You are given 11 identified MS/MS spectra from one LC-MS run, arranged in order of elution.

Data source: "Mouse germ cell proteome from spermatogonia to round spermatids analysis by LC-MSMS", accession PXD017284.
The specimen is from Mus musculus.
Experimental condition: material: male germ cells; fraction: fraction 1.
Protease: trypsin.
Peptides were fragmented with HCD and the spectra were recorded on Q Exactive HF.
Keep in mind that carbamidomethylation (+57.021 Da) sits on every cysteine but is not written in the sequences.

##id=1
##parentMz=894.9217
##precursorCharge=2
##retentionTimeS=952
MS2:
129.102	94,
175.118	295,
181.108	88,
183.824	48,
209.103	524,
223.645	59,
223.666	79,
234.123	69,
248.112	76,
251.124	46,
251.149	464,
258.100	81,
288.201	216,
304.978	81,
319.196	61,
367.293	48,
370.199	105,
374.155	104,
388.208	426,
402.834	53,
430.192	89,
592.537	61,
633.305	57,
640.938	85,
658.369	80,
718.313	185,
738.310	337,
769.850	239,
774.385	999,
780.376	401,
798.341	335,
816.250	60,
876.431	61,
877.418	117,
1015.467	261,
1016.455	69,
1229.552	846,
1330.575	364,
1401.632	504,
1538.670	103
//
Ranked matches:
1) IHHATPSQAQPEGEMR, 90%
Bond coverage: 5 of 15 | Organism: Mus musculus
Fragment annotation:
* 175.118 = y1
* 718.313 = y6
* 1229.552 = y11
* 1401.632 = y13
* 769.850 = y14++
* 251.149 = b2
* 388.208 = b3
* 370.199 = b3-H2O

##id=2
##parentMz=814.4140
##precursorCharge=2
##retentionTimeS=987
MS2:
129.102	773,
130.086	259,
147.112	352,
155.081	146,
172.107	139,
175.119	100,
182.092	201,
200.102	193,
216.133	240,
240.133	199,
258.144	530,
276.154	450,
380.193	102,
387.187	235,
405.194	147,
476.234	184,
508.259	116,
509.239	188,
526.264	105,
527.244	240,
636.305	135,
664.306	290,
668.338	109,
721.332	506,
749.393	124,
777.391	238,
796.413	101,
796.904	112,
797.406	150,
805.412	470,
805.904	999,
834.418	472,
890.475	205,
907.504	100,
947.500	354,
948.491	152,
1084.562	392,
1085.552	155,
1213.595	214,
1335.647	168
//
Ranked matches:
1) QASKEHLLGSTAEEK, 99%
Bond coverage: 11 of 14 | Organism: Mus musculus
Fragment annotation:
* 147.112 = y1
* 276.154 = y2
* 405.194 = y3
* 476.234 = y4
* 664.306 = y6
* 721.332 = y7
* 834.418 = y8
* 947.500 = y9
* 1084.562 = y10
* 1213.595 = y11
* 200.102 = b2
* 907.504 = b8
* 129.102 = y1-H2O
* 130.086 = y1-NH3
* 258.144 = y2-H2O
* 387.187 = y3-H2O
* 182.092 = b2-H2O
* 526.264 = b5-H2O
* 527.244 = b5-NH3
* 777.391 = b7-NH3
* 890.475 = b8-NH3
* 1335.647 = b13-NH3
* 172.107 = a2
* 805.412 = p-H2O++
* 805.904 = p-NH3++
* 216.133 = SK internal
* 380.193 = EHL internal

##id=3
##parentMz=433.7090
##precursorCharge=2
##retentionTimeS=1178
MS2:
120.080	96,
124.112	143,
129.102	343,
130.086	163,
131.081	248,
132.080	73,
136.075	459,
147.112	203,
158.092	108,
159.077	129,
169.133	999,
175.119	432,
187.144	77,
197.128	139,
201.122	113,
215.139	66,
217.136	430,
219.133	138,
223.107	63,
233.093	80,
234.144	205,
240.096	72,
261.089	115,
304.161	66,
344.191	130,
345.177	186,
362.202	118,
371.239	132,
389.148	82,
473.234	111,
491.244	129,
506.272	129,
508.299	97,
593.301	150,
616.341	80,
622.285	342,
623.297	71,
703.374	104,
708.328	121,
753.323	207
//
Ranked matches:
1) LMMEQSK, 99%
Bond coverage: 6 of 6 | Organism: Mus musculus
Fragment annotation:
* 147.112 = y1
* 234.144 = y2
* 362.202 = y3
* 491.244 = y4
* 622.285 = y5
* 753.323 = y6
* 129.102 = y1-H2O
* 130.086 = y1-NH3
* 344.191 = y3-H2O
* 345.177 = y3-NH3
* 473.234 = y4-H2O
* 217.136 = a2
* 389.148 = MEQ internal

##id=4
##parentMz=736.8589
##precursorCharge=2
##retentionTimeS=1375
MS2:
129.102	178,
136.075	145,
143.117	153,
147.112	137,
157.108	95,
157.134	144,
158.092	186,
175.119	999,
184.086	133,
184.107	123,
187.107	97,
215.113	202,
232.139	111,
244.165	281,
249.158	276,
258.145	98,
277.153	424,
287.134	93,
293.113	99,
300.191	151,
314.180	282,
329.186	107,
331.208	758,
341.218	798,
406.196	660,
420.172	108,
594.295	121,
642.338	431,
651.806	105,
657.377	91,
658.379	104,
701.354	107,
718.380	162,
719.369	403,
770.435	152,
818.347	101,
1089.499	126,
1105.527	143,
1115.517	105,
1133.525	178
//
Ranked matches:
1) GLDGSGSEKPLCPR, 90%
Bond coverage: 5 of 13 | Organism: Mus musculus
Fragment annotation:
* 175.119 = y1
* 642.338 = y5
* 770.435 = y6
* 594.295 = y11++
* 651.806 = y12++
* 157.108 = y1-H2O
* 158.092 = y1-NH3
* 143.117 = a2
* 258.145 = a3

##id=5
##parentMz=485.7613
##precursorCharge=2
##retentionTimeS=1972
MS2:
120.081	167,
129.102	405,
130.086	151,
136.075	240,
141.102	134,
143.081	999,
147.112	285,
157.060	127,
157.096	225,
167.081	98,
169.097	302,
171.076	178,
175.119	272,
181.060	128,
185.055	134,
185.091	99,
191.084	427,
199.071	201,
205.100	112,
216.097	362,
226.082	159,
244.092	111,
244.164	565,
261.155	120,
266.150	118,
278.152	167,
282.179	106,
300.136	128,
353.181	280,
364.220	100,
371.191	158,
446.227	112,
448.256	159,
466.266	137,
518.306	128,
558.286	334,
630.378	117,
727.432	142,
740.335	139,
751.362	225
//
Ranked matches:
1) NEPSVSIPK, 99%
Bond coverage: 4 of 8 | Organism: Mus musculus
Fragment annotation:
* 147.112 = y1
* 244.164 = y2
* 630.378 = y6
* 727.432 = y7
* 364.220 = y7++
* 244.092 = b2
* 129.102 = y1-H2O
* 130.086 = y1-NH3
* 226.082 = b2-H2O
* 216.097 = a2
* 371.191 = PSVS internal

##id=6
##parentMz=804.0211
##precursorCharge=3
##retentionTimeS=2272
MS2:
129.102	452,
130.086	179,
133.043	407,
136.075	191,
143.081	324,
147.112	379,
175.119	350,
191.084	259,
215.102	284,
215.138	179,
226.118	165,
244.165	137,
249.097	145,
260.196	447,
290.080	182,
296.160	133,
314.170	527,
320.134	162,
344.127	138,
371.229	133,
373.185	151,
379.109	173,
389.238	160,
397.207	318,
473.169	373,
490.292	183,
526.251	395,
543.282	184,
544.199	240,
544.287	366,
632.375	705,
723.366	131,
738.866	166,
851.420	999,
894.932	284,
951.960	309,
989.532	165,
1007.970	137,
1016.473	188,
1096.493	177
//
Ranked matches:
1) SMCENSPQTSSPDLSSEELRR, 90%
Bond coverage: 8 of 20 | Organism: Mus musculus
Fragment annotation:
* 175.119 = y1
* 989.532 = y8
* 738.866 = y13++
* 851.420 = y15++
* 894.932 = y16++
* 951.960 = y17++
* 1016.473 = y18++
* 1096.493 = y19++
* 379.109 = b3
* 1007.970 = y18-NH3++
* 191.084 = a2
* 133.043 = Imm-C(cam)

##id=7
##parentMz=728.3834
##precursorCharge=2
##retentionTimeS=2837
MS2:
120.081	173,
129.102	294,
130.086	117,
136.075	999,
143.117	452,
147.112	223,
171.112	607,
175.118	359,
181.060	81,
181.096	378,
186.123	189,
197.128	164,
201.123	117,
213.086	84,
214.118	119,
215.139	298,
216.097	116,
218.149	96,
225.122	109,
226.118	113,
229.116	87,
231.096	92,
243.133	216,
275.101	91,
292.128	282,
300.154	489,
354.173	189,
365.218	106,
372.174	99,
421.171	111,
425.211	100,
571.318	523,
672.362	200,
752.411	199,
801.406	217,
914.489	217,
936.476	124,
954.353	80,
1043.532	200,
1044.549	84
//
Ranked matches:
1) AVEIEIETPQQAK, 99%
Bond coverage: 9 of 12 | Organism: Mus musculus
Fragment annotation:
* 147.112 = y1
* 218.149 = y2
* 571.318 = y5
* 672.362 = y6
* 801.406 = y7
* 914.489 = y8
* 1043.532 = y9
* 171.112 = b2
* 300.154 = b3
* 129.102 = y1-H2O
* 130.086 = y1-NH3
* 201.123 = y2-NH3
* 143.117 = a2
* 354.173 = PQQ internal
* 372.174 = EIE internal
* 425.211 = PQQA internal

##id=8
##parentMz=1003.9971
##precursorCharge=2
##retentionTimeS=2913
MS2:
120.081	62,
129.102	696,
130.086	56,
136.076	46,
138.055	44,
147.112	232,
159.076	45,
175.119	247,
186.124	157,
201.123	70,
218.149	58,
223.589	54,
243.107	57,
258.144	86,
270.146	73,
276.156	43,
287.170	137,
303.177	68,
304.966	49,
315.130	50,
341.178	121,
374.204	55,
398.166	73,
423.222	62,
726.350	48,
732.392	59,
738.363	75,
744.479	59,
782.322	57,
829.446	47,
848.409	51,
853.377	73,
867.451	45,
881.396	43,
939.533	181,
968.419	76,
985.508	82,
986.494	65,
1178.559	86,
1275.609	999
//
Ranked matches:
1) LSSASTGKPPLSVEDDFEK, 99%
Bond coverage: 9 of 18 | Organism: Mus musculus
Fragment annotation:
* 147.112 = y1
* 276.156 = y2
* 423.222 = y3
* 782.322 = y6
* 881.396 = y7
* 968.419 = y8
* 1178.559 = y10
* 1275.609 = y11
* 201.123 = b2
* 732.392 = b8
* 829.446 = b9
* 129.102 = y1-H2O
* 130.086 = y1-NH3
* 258.144 = y2-H2O
* 270.146 = b3-H2O
* 341.178 = b4-H2O
* 159.076 = SA internal
* 186.124 = GK internal
* 287.170 = TGK internal
* 374.204 = STGK internal
* 120.081 = Imm-F

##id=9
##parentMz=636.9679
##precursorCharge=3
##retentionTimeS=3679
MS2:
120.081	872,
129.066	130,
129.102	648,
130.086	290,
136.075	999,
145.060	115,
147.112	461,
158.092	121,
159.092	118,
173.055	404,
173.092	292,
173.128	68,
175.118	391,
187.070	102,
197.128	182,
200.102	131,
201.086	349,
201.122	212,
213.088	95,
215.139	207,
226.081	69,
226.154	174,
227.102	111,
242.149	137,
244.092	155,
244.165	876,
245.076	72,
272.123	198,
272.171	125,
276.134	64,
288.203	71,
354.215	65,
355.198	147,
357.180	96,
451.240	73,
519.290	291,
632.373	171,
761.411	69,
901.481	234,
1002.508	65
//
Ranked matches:
1) AEIQNAEDYNEIFQPK, 90%
Bond coverage: 6 of 15 | Organism: Mus musculus
Fragment annotation:
* 147.112 = y1
* 244.165 = y2
* 519.290 = y4
* 632.373 = y5
* 761.411 = y6
* 201.086 = b2
* 129.102 = y1-H2O
* 130.086 = y1-NH3
* 226.154 = y2-H2O
* 354.215 = y3-H2O
* 355.198 = y3-NH3
* 173.092 = a2
* 226.081 = NE-H2O internal
* 242.149 = IQ internal
* 244.092 = NE internal
* 245.076 = ED internal
* 276.134 = FQ internal
* 120.081 = Imm-F
* 136.075 = Imm-Y

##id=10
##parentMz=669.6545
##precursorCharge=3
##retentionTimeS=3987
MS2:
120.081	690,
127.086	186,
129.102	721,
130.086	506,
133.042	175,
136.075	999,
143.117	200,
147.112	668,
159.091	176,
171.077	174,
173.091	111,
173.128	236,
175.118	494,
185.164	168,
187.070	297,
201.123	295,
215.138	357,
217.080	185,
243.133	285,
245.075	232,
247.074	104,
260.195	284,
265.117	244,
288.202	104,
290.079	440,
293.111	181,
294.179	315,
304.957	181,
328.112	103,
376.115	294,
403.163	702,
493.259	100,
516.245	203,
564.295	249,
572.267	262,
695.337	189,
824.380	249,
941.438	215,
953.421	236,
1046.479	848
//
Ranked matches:
1) APKEELASDLEEMATSSAK, 90%
Bond coverage: 6 of 18 | Organism: Mus musculus
Fragment annotation:
* 147.112 = y1
* 493.259 = y5
* 564.295 = y6
* 695.337 = y7
* 824.380 = y8
* 953.421 = y9
* 129.102 = y1-H2O
* 130.086 = y1-NH3
* 201.123 = y2-NH3

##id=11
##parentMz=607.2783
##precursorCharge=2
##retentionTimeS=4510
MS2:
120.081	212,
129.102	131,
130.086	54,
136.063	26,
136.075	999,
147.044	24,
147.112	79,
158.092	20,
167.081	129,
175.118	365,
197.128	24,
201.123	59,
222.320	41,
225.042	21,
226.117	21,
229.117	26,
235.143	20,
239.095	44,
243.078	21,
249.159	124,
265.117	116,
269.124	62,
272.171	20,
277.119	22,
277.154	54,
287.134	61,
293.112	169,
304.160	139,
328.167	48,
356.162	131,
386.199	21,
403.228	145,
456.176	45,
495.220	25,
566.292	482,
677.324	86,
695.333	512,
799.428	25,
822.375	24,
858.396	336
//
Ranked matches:
1) [Gln->pyro-Glu]-QMLYEYVER, 99%
Bond coverage: 7 of 8 | Organism: Mus musculus
Fragment annotation:
* 175.118 = y1
* 304.160 = y2
* 403.228 = y3
* 566.292 = y4
* 695.333 = y5
* 858.396 = y6
* 243.078 = b2
* 356.162 = b3
* 158.092 = y1-NH3
* 287.134 = y2-NH3
* 386.199 = y3-NH3
* 677.324 = y5-H2O
* 328.167 = a3
* 201.123 = VE-CO internal
* 229.117 = VE internal
* 249.159 = LY-CO internal
* 265.117 = YE-CO internal
* 277.154 = LY internal
* 293.112 = YE internal
* 456.176 = YEY internal
* 136.075 = Imm-Y